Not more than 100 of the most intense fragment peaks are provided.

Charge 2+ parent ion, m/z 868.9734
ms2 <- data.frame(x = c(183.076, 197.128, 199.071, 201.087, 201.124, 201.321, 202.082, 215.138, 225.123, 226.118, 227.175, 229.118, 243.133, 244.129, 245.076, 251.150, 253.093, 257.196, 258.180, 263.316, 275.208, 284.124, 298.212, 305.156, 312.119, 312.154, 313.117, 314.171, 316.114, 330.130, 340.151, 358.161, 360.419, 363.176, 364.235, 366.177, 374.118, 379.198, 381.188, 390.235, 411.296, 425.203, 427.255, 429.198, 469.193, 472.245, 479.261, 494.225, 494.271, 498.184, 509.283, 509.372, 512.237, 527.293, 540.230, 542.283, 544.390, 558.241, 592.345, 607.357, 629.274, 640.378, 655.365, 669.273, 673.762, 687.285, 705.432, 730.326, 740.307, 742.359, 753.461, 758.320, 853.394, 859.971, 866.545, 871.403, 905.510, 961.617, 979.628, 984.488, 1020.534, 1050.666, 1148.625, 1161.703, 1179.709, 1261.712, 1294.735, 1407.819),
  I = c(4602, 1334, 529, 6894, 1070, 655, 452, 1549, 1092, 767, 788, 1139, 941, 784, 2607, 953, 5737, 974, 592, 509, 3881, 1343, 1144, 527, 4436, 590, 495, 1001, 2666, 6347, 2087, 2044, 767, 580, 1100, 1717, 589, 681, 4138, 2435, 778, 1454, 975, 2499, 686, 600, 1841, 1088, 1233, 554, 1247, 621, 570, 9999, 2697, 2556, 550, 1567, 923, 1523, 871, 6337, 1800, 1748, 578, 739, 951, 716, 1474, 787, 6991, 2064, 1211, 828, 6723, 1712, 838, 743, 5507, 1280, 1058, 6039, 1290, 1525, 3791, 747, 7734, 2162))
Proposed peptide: EAELDEALILIHDKK
Match confidence: 99%
Molecular formula: C77H129N19O26
Theoretical neutral mass: 1735.9356 Da
Intensity explained: 84%
Bonds covered: 12 of 14
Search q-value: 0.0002
Source protein: Chaperonin GroEL (groEL, Q8KF02)
Residues: 212-226
Peptide ends: one end was not made by the enzyme
Order not fixed by the main ion series: E1-A2
Fragment assignments: b2-H2O at 183.08 | b2 at 201.09 | internal LD-CO at 201.12 | internal EL-CO at 215.14 | internal EL-H2O at 225.12 | internal LI at 227.18 | internal LD at 229.12 | internal EL at 243.13 | internal DK at 244.13 | internal DE at 245.08 | internal IH at 251.15 | internal HD at 253.09 | y2-H2O at 257.20 | y2-NH3 at 258.18 | y2 at 275.21 | internal ALI at 298.21 | b3-H2O at 312.12 | internal AEL at 314.17 | internal DEA at 316.11 | b3 at 330.13 | internal ELD-H2O at 340.15 | internal ELD at 358.16 | internal LIH at 364.24 | internal IHD at 366.18 | internal HDK at 381.19 | y3 at 390.24 | internal ALIL at 411.30 | b4-H2O at 425.20 | internal EALI at 427.26 | internal AELD at 429.20 | internal LIHD at 479.26 | internal IHDK at 494.27 | y4-H2O at 509.28 | y4 at 527.29 | b5-H2O at 540.23 | b5 at 558.24 | y5 at 640.38 | b6-H2O at 669.27 | b6 at 687.29 | a7 at 730.33 | b7-H2O at 740.31 | y6 at 753.46 | b7 at 758.32 | b8-H2O at 853.39 | prec-H2O++ at 859.97 | y7 at 866.55 | b8 at 871.40 | y8-H2O at 961.62 | y8 at 979.63 | b9 at 984.49 | y9 at 1050.67 | y10-H2O at 1161.70 | y10 at 1179.71 | y11 at 1294.74 | y12 at 1407.82

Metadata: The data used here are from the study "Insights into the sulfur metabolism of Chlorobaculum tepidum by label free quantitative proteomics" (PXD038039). The material is from Chlorobaculum tepidum TLS. Experimental condition: material: whole cell lysate; time: 40 hours post incubation. The peptides come from proteins digested with trypsin. The spectra were recorded with HCD fragmentation.